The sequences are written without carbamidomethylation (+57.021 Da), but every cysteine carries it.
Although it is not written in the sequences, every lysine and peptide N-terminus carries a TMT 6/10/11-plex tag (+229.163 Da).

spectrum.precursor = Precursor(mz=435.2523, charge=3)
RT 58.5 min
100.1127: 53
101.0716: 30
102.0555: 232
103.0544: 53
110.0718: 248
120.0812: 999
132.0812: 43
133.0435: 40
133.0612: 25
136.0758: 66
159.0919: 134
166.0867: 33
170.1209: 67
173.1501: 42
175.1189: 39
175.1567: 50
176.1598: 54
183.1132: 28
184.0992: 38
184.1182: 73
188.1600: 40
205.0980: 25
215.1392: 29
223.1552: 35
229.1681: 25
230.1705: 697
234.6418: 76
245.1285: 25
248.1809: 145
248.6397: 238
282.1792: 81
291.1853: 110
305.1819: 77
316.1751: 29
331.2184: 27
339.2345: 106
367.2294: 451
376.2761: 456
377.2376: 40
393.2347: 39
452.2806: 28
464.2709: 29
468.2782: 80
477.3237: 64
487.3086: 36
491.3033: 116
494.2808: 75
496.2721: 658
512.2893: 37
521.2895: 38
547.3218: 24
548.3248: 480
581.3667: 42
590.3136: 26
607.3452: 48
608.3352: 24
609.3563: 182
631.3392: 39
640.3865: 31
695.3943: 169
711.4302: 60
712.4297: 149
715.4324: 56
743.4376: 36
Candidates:
1. HELFGDK [high]
Modifications: only the fixed ones
Calculated monoisotopic mass: 1302.7338 Da
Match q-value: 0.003
Source protein: Albumin (ALB, A0ABI7XGQ1)
Position in protein: 91-97
Observed mass: 1302.735 Da
Peak identities:
102.0555 → E immonium
110.0718 → H immonium
120.0812 → F immonium
184.1182 → b1^2+
205.0980 → internal FG
230.1705 → tag ion
248.6397 → b2^2+
305.1819 → b3^2+
339.2345 → a1
367.2294 → b1
376.2761 → y1
468.2782 → a2
491.3033 → y2
496.2721 → b2
548.3248 → y3
581.3667 → a3
609.3563 → b3
695.3943 → y4

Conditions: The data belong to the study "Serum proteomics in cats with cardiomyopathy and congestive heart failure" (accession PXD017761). The sample was obtained from Felis catus. Experimental condition: material: serum. Enzyme used for proteolysis: trypsin. Run on Q Exactive.